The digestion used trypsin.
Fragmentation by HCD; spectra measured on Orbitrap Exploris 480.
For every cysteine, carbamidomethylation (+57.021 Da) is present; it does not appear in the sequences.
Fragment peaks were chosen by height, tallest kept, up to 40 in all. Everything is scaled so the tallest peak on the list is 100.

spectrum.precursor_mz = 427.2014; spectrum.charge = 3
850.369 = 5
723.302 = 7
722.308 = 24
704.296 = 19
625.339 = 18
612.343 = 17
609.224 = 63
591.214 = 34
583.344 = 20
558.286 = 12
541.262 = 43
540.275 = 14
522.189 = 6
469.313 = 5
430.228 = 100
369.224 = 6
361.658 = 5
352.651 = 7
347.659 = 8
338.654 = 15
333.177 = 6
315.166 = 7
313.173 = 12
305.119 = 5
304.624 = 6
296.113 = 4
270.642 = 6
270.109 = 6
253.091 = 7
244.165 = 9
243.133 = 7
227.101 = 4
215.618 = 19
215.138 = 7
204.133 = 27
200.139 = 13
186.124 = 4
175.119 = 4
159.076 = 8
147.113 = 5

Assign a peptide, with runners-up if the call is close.
DHGPN[Deamidated]SLQPEGK
Certainty: fairly confident

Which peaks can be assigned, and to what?
147.113 → y1
186.124 → y2-H2O
204.133 → y2
215.618 → y4 2+
227.101 → int PE
253.091 → b2
270.109 → int GPN[Deamidated]
270.642 → y5-H2O 2+
296.113 → b6-H2O 2+
305.119 → b6 2+
315.166 → y3-H2O
333.177 → y3
352.651 → b7-H2O 2+
361.658 → b7 2+
430.228 → y4
522.189 → b5
540.275 → y5-H2O
541.262 → y5-NH3
558.286 → y5
591.214 → b6-H2O
609.224 → b6
704.296 → b7-H2O
722.308 → b7
850.369 → b8

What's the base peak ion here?
What appears at m/z 430.228 is y4, namely the last 4 residues (PEGK), charge 1+.

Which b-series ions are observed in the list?
b2, b5, b6, b7 and b8.

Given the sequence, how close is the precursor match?
The calculated m/z equals 427.2020; accordingly, the error equals -1.3 ppm.

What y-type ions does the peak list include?
y1, y2, y3, y4 and y5.